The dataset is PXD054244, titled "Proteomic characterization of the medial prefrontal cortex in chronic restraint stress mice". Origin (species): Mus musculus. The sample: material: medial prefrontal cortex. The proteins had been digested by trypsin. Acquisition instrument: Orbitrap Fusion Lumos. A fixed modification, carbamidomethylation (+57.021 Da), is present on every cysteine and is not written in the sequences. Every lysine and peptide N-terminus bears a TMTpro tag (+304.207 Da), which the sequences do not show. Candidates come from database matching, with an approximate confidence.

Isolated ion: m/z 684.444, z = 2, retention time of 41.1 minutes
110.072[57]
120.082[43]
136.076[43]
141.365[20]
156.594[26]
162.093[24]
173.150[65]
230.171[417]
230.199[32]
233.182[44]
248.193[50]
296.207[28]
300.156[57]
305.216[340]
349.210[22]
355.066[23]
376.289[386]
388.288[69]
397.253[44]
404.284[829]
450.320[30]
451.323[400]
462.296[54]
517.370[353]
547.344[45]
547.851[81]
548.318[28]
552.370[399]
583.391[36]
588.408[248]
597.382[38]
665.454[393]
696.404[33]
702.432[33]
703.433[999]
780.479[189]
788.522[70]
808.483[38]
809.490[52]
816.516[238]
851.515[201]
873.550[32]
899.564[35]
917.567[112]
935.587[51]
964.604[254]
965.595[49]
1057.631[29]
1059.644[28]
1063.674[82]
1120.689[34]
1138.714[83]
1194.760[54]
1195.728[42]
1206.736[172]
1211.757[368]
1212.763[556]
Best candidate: VLADITK
Confidence in the match: confident, 99%
Mods: only the fixed ones
Formula: C50[13C]14H112N10[15N]4O17
Intensity explained: 64%
Bond coverage: 6 of 6
From protein: RAS protein activator like 2 (Rasal2, E9PW37)
Protein positions: 755-761
Taxon: Mus musculus
Observed mass: 1366.873 Da
Order not shown by the fragments: none
Fragment matches: internal LAD (300.16) | intact tag (305.22) | a1 (376.29) | b1 (404.28) | y1 (451.32) | b2 (517.37) | y2 (552.37) | b3 (588.41) | y3 (665.45) | b4 (703.43) | y4 (780.48) | a5 (788.52) | b5 (816.52) | y5 (851.52) | b6-H2O (899.56) | b6 (917.57) | y6 (964.60)